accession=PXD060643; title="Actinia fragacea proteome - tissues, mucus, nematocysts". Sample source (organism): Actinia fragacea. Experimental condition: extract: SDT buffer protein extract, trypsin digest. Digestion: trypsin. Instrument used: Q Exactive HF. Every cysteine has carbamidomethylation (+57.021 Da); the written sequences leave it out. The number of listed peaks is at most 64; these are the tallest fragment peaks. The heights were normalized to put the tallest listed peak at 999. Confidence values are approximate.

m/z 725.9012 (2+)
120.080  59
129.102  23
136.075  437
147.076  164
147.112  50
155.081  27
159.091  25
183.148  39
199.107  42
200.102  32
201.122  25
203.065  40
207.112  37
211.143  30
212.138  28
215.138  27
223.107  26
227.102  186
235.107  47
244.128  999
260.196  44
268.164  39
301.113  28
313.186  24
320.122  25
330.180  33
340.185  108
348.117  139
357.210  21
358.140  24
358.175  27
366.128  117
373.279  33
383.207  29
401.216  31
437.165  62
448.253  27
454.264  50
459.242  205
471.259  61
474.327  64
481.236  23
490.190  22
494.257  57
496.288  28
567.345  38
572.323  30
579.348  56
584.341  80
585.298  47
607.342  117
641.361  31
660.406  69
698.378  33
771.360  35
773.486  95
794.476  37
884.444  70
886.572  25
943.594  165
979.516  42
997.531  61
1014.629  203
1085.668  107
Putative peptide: DSYAAGILWTIIK
Estimated probability: 0.99
Elemental formula: C69H107N15O19 | Precursor error: +0.7 ppm | Backbone bonds with an ion: 11 of 12 | Protein match: Uncharacterized protein LOC116300735 (LOC116300735, A0A6P8IFK0) | Protein positions: 210-222 | Neutral mass: 1449.788 Da | Order not shown by the fragments: D1-S2
Ion assignments: y1 (147.112), y2 (260.196), y3 (373.279), y4 (474.327), y5 (660.406), y6 (773.486), y7 (886.572), y8 (943.594), y9 (1014.629), y10 (1085.668), b2 (203.065), b3 (366.128), b4 (437.165), y1-H2O (129.102), b3-H2O (348.117), b5-H2O (490.190), internal AAG (200.102), internal AAGI (313.186), internal LWT-H2O (383.207), internal LWT (401.216), immonium Y (136.075), immonium W (159.091)